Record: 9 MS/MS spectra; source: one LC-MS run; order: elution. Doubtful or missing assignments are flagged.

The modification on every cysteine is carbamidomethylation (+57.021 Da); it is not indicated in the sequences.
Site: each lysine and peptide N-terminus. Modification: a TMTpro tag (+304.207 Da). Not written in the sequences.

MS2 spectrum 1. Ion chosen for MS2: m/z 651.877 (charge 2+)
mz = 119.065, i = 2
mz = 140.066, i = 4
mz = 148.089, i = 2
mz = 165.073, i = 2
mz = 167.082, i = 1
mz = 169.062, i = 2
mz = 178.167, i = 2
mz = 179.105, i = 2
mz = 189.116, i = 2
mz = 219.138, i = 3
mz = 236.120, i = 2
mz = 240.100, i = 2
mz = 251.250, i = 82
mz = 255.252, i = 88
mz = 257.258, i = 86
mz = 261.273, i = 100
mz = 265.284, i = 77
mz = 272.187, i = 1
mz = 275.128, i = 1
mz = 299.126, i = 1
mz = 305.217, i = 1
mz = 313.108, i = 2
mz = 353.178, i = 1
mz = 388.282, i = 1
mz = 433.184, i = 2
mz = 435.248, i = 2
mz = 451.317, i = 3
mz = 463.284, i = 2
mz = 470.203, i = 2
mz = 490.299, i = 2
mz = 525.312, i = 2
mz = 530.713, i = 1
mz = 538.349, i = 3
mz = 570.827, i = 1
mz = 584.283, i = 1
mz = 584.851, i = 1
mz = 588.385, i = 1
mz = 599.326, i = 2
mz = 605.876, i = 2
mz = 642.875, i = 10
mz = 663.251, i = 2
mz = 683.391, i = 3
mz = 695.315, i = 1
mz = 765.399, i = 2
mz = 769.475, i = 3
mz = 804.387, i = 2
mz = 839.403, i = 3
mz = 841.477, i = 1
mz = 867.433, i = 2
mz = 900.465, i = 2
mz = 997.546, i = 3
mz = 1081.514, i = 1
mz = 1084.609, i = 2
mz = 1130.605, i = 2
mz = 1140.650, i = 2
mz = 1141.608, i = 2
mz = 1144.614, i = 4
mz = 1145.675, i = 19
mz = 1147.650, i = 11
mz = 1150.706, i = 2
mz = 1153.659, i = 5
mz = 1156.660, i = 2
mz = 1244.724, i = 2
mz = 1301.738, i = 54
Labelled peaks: none made
Match: unassigned

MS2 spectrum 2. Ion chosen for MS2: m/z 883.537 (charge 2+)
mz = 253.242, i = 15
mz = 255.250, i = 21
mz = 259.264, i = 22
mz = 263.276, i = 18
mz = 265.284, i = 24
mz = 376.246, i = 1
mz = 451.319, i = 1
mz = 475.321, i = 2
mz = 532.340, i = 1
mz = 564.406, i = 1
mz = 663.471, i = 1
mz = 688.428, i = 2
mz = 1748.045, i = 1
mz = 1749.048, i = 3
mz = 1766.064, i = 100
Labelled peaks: y1 = 451.319, y2 = 564.406, y3 = 663.471, b1 = 376.246, b2 = 475.321, b3 = 532.340, b5 = 688.428, p = 1766.064
Match: AVGGVASQEVLK
Probability: 90%
Alternative assignments: n/a

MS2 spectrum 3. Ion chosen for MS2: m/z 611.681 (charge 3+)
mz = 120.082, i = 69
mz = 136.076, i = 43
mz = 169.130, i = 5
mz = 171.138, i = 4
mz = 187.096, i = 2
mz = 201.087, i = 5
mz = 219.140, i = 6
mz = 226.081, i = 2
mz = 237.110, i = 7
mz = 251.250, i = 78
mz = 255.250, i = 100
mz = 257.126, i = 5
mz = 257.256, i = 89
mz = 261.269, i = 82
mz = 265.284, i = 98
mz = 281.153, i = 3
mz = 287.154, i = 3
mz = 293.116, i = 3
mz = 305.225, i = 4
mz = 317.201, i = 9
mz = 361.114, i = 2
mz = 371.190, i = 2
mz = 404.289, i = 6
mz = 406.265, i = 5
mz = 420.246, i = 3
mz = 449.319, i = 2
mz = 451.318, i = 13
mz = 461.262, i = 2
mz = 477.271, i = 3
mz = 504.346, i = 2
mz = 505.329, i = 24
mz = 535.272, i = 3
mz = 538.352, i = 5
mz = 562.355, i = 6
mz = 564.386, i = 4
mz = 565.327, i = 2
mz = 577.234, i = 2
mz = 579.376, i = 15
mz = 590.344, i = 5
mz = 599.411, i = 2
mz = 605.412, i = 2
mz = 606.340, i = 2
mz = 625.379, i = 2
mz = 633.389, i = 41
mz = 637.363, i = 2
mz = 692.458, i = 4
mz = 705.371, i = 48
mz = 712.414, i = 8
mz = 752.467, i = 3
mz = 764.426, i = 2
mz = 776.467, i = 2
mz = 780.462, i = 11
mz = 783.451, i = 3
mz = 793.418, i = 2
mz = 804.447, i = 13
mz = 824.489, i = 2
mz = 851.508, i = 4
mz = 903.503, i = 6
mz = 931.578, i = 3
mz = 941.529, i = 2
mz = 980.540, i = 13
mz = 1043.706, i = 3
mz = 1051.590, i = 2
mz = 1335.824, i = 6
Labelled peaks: y1 = 451.318, y2 = 538.352, y3 = 625.379, y4 = 712.414, y5 = 783.451, b3 = 590.344, b4 = 705.371, b5 = 804.447, b6 = 903.503, a3 = 562.355, F immonium = 120.082
Match: GDLDVVFASSSK
Probability: 98%
Alternative assignments: n/a

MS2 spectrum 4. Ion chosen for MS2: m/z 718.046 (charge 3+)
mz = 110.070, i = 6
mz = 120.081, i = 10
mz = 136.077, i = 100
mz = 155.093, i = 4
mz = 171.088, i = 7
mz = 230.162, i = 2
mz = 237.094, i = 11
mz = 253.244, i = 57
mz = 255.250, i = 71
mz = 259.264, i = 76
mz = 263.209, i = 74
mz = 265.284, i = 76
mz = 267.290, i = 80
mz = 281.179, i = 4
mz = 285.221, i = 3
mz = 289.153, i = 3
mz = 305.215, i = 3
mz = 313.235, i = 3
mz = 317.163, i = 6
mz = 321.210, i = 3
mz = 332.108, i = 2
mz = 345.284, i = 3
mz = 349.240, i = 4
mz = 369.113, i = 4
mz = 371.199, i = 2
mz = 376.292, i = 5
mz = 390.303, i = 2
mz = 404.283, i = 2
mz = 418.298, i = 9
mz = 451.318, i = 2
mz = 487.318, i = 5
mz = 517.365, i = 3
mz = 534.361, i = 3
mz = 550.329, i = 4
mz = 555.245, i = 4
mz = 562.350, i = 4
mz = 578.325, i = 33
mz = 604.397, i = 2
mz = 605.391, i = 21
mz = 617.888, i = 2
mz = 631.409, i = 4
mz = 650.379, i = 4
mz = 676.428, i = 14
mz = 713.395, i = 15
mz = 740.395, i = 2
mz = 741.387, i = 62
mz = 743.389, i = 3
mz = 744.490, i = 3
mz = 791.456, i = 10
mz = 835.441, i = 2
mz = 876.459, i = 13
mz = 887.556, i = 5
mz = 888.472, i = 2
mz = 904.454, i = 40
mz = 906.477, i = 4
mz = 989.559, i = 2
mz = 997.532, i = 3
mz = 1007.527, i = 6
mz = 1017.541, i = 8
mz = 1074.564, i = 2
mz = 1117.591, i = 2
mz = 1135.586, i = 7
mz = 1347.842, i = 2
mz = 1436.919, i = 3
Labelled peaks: y1 = 451.318, y2 = 534.361, y3 = 605.391, y4 = 676.428, y5 = 791.456, y6 = 906.477, y7 = 1007.527, y9 = 1135.586, b1 = 418.298, b2 = 578.325, b3 = 741.387, b4 = 904.454, b5 = 1017.541, b6 = 1074.564, y6-H2O = 888.472, y9-H2O = 1117.591, a1 = 390.303, a2 = 550.329, a3 = 713.395, a4 = 876.459, internal TDD = 332.108, Y immonium = 136.077, intact tag = 305.215
Match: LCYYIGATDDAAT[-18.0106]K
Probability: 90%
Alternative assignments: n/a

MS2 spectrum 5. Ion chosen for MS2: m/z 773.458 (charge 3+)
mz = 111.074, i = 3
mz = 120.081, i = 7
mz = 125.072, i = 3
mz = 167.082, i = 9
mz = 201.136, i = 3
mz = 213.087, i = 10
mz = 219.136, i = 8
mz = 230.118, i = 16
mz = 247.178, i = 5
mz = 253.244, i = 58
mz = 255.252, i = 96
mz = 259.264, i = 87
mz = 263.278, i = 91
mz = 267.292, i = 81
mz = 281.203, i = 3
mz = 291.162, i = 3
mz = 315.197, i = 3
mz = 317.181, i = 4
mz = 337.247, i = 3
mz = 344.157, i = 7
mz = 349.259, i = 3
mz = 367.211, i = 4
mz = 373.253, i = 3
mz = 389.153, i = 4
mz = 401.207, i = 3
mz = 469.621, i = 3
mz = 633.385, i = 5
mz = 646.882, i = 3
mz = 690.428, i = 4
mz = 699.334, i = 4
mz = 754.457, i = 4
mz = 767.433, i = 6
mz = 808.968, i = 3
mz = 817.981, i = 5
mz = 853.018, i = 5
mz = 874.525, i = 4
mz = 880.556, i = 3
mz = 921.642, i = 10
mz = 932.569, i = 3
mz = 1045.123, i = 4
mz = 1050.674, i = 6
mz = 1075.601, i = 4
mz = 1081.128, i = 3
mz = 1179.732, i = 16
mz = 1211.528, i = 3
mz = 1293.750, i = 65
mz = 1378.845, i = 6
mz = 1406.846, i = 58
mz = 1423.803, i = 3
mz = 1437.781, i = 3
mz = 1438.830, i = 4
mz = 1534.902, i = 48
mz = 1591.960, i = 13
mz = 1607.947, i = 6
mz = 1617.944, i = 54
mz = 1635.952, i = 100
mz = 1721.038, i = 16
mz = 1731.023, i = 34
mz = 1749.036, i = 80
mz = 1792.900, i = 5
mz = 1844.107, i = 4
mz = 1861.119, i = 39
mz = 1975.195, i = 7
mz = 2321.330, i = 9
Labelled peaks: y2 = 230.118, y3 = 344.157, b3 = 921.642, b4 = 1050.674, b5 = 1179.732, b6 = 1293.750, b7 = 1406.846, b8 = 1534.902, b9 = 1635.952, b10 = 1749.036, b12 = 1975.195, b13++ = 1045.123, y2-NH3 = 213.087, y7-NH3 = 767.433, b9-H2O = 1617.944, b10-H2O = 1731.023, b11-H2O = 1844.107, a7 = 1378.845, a9 = 1607.947, a10 = 1721.038
Match: ALKEENIQTLLINPN
Probability: 99%
Alternative assignments: n/a

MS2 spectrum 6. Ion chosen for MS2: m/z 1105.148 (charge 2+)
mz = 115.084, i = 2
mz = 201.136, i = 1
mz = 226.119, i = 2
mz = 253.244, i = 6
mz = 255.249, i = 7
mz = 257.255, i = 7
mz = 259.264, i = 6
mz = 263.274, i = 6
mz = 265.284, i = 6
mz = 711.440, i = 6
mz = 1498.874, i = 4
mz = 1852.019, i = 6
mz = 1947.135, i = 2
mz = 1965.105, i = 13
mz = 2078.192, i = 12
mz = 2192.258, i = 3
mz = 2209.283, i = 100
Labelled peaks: y6 = 711.440, b13 = 1852.019, b14 = 1965.105, b15 = 2078.192, p = 2209.283
Match: LRPEDITQIQPQQLLL
Probability: 90%
Alternative assignments: n/a

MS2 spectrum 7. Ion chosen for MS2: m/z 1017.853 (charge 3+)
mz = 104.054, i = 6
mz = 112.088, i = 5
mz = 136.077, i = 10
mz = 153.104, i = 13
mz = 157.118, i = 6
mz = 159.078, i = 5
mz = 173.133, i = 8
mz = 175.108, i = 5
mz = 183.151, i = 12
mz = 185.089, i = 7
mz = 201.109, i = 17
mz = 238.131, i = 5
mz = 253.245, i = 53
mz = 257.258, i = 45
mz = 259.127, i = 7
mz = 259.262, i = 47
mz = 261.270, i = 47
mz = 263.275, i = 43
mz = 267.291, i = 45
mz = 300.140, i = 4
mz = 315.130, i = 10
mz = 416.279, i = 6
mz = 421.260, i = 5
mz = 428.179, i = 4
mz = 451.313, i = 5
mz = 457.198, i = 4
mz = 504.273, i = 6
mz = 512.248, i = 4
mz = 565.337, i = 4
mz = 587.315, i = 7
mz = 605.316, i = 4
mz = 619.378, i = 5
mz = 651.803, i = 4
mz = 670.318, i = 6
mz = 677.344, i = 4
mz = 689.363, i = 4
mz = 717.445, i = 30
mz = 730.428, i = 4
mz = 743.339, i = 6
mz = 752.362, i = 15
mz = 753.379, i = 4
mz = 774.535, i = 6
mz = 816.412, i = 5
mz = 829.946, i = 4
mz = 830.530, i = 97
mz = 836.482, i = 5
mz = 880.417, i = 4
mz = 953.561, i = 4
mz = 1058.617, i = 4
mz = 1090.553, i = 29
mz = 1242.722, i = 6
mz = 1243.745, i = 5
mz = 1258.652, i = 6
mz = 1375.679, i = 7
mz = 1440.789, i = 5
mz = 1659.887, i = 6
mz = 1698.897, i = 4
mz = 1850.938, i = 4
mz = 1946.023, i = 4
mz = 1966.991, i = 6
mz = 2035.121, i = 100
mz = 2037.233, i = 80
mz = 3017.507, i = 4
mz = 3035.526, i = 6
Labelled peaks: y4 = 504.273, y6 = 752.362, y7 = 880.417, y9 = 1090.553, b4 = 717.445, b5 = 830.530, b7 = 1058.617, b13 = 1659.887, y5-CH4SO = 587.315, b11-H2O = 1440.789, b14-H2O = 1698.897, M immonium = 104.054, R-NH3 immonium = 112.088
Match: ALEVIPMALSENSGMNPIQTM[+15.9949]TEVR
Probability: 90%
Alternative assignments: n/a

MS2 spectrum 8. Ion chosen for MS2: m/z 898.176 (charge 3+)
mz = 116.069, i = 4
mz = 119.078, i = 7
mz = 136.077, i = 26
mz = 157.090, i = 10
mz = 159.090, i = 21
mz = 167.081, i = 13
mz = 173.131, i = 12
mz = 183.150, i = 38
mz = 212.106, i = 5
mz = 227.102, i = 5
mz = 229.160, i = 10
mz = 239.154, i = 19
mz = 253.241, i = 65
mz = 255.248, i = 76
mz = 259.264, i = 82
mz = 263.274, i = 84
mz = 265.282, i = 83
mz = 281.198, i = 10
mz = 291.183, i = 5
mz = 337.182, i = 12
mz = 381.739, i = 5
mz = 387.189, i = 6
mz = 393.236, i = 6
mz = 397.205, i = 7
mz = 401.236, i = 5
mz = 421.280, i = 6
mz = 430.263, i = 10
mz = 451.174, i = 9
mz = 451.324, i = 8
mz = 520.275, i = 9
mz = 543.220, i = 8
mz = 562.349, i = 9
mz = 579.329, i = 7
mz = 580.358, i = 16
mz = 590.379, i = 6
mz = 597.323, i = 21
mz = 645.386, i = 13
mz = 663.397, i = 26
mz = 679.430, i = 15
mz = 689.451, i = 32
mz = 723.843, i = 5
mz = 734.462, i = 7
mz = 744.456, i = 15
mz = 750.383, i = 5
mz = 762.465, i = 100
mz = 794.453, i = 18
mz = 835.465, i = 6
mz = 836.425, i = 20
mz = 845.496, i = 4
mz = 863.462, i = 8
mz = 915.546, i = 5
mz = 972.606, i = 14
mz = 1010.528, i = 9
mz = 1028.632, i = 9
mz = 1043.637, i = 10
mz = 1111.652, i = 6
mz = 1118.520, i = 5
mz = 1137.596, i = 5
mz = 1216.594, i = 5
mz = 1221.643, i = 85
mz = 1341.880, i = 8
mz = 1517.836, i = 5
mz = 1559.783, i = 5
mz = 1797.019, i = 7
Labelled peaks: y1 = 451.324, y2 = 580.358, y3 = 679.430, y4 = 794.453, y8 = 1221.643, b3 = 562.349, b4 = 663.397, b5 = 762.465, b7 = 972.606, b8 = 1043.637, b4-H2O = 645.386, b5-H2O = 744.456, internal ASID = 387.189, internal PSGWD = 543.220, internal PIASID = 597.323, W immonium = 159.090
Match: SGLTVPIASIDIPSGWDVEK
Probability: 99%
Alternative assignments: n/a

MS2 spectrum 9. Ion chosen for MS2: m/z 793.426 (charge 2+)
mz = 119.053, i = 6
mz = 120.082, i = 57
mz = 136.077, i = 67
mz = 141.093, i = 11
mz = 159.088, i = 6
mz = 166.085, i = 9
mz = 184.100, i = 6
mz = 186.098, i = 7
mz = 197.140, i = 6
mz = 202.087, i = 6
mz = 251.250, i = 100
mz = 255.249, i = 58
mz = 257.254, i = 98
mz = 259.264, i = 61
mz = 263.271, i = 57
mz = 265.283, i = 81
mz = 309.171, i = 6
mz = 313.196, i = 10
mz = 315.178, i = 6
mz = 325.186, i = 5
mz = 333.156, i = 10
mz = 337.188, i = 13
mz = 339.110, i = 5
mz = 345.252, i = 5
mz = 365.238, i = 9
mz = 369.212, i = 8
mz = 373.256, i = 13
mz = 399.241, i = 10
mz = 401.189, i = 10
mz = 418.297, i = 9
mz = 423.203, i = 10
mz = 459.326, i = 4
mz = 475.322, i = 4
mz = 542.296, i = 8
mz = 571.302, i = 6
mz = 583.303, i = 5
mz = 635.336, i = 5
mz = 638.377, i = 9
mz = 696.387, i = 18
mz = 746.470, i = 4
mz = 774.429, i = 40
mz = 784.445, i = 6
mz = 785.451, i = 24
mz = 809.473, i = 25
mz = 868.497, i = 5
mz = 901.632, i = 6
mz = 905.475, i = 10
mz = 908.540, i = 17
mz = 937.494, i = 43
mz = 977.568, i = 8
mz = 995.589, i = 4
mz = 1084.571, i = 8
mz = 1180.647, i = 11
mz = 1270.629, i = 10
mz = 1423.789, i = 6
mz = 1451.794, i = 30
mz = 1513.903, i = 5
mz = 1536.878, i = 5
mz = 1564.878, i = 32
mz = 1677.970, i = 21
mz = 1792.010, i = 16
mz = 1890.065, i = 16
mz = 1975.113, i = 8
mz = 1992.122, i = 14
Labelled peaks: b1 = 418.297, b2 = 475.322, b5 = 774.429, b6 = 937.494, b7 = 1084.571, b9 = 1270.629, F immonium = 120.082, Y immonium = 136.077
Match: LGPSDYFGEIAL
Probability: 65%
Alternative assignments: n/a

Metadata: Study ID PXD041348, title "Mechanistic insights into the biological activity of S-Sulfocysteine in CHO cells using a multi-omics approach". This one is from Cricetulus griseus. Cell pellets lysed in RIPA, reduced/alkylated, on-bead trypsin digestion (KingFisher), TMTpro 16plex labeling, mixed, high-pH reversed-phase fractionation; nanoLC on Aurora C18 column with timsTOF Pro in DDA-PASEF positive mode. Sample details: run type: fraction series; strain: CHO-K1 GS; material: cells; extract: tryptic peptides, high pH reversed-phase fraction; fraction: fraction 3. The digesting enzyme was trypsin. Mass spectrometer used: timsTOF Pro.